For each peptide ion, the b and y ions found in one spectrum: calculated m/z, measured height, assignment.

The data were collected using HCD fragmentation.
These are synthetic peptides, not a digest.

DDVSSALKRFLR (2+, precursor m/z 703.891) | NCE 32
175.119	23	y1
231.061	5	b2
288.203	2	y2
330.130	5	b3
416.779	1	y6^2
417.162	2	b4
435.271	4	y3
452.298	2	y7^2
495.814	2	y8^2
539.330	4	y9^2
575.231	1	b6
588.864	100	y10^2
591.373	1	y4
646.378	51	y11^2
719.468	1	y5
972.511	1	b9
1077.653	2	y9
1232.663	4	b11

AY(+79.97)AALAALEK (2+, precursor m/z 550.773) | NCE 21
147.113	17	y1
276.155	17	y2
315.074	100	b2
386.111	56	b3
389.239	18	y3
457.148	60	b4
460.277	35	y4
515.254	4	y9^2
531.314	93	y5
570.232	48	b5
641.269	21	b6
644.398	58	y6
712.307	16	b7
715.435	46	y7
786.472	98	y8
825.391	11	b8
954.433	9	b9
1029.502	11	y9

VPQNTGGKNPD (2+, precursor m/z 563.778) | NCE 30
134.045	2	y1
197.128	8	b2
231.098	100	y2
325.187	3	b3
345.140	11	y3
439.230	5	b4
465.717	4	y9^2
514.244	89	y10^2
540.278	3	b5
587.278	12	y6
688.326	8	y7
782.416	14	b8
802.369	15	y8
896.458	14	b9
930.428	7	y9
1027.480	6	y10

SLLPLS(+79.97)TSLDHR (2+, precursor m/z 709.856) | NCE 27
175.119	5	y1
201.123	25	b2
312.178	19	y2
314.207	9	b3
411.260	2	b4
427.205	3	y3
540.289	2	y4
553.255	100	y9^2
609.798	26	y10^2
627.321	4	y5
691.343	3	b6
728.369	4	y6
895.367	6	y7
1105.504	29	y9

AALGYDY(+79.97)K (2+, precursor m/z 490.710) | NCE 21
143.081	22	b2
147.113	2	y1
256.166	16	b3
313.187	8	b4
390.142	9	y2
419.673	100	y6^2
455.191	9	y7^2
476.250	2	b5
505.169	11	y3
591.277	2	b6
668.233	21	y4
725.254	88	y5
838.338	46	y6
909.375	5	y7

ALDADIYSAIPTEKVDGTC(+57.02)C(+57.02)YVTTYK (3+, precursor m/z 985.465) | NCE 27
147.113	5	y1
185.128	14	b2
300.155	27	b3
310.176	6	y2
371.193	8	b4
411.224	4	y3
486.219	36	b5
512.271	10	y4
599.304	19	b6
762.367	7	b7
849.399	4	b8
912.911	3	y15^2
920.436	8	b9
961.437	100	y16^2
1017.979	24	y17^2
1033.520	7	b10
1053.498	19	y18^2
1094.464	4	y8
1097.014	49	y19^2
1178.545	66	y20^2
1235.087	18	y21^2
1252.534	13	y10
1292.601	17	y22^2
1367.561	10	y11
1385.633	20	y24^2
1466.629	5	y12
1921.867	9	y16

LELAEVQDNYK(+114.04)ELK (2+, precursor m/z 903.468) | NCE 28
147.113	12	y1
243.134	86	b2
260.197	13	y2
356.218	48	b3
389.239	13	y3
427.255	23	b4
556.298	31	b5
576.288	3	y8^2
625.822	7	y9^2
631.377	18	y4
655.366	18	b6
690.344	6	y10^2
725.862	20	y11^2
782.404	36	y12^2
783.425	4	b7
794.441	13	y5
830.415	1	b13^2
846.926	8	y13^2
898.452	4	b8
908.484	28	y6
1012.495	1	b9
1023.511	58	y7
1151.569	100	y8
1175.558	5	b10
1250.638	79	y9
1379.680	56	y10
1417.696	5	b11
1450.717	38	y11
1546.738	5	b12
1563.801	12	y12
1659.822	2	b13

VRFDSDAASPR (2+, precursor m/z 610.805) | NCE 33
175.119	17	y1
256.177	14	b2
272.172	17	y2
359.204	6	y3
396.188	2	b7^2
403.245	3	b3
430.241	6	y4
501.278	100	y5
518.272	47	b4
561.270	8	y10^2
616.305	7	y6
703.337	55	y7
720.331	81	b6
791.368	13	b7
818.364	25	y8
862.405	19	b8
949.437	37	b9
965.432	69	y9
1046.490	4	b10

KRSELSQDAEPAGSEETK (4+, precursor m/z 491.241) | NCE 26
147.113	1	y1
248.160	6	y2
297.142	2	y5^2
315.498	2	b8^3
325.653	2	y6^2
339.177	2	b9^3
377.203	2	y3
382.191	2	b10^3
409.698	61	y8^2
415.230	4	b7^2
472.743	34	b8^2
506.246	5	y4
508.262	34	b9^2
572.783	100	b10^2
593.278	6	y5
614.362	2	b5
621.310	2	b11^2
650.299	43	y6
656.828	3	b12^2
721.336	15	y7
818.389	25	y8
944.480	1	b8

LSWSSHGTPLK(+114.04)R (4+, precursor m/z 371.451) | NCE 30
175.119	35	y1
201.123	20	b2
314.200	25	y4^2
417.257	41	y2
461.764	51	y7^2
505.281	11	y8^2
530.341	19	y3
548.797	55	y9^2
627.394	100	y4
641.836	10	y10^2
728.441	47	y5
785.463	72	y6
922.522	5	y7